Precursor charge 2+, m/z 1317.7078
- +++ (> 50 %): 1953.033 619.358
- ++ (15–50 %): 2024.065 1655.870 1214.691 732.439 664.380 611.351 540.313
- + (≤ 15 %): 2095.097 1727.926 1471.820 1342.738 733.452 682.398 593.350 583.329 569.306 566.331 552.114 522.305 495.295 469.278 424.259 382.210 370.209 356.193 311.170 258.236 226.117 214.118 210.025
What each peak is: 522.305 y4; 619.358 y5; 732.439 y6; 1214.691 y11; 1342.738 y12; 1655.870 y15; 1953.033 y18; 2024.065 y19; 2095.097 y20; 356.193 b5; 469.278 b6; 540.313 b7; 611.351 b8; 682.398 b9; 593.350 b8-H2O; 664.380 b9-H2O; 214.118 internal-GVG; 226.117 internal-QP; 311.170 internal-AAAP
Likeliest peptide: AGVGALAAAPEAGQQQPSNALLPYALR (90%)
Modified residues: none
Calculated mass: 2633.3925 Da
Explained intensity: 79%
Bonds covered: 11 of 26
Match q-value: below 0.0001

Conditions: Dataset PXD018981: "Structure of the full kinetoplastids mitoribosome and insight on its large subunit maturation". Organisms in this study: Leishmania tarentolae and Trypanosoma cruzi cruzi. The protease used was trypsin. Analysis was carried out on Q Exactive.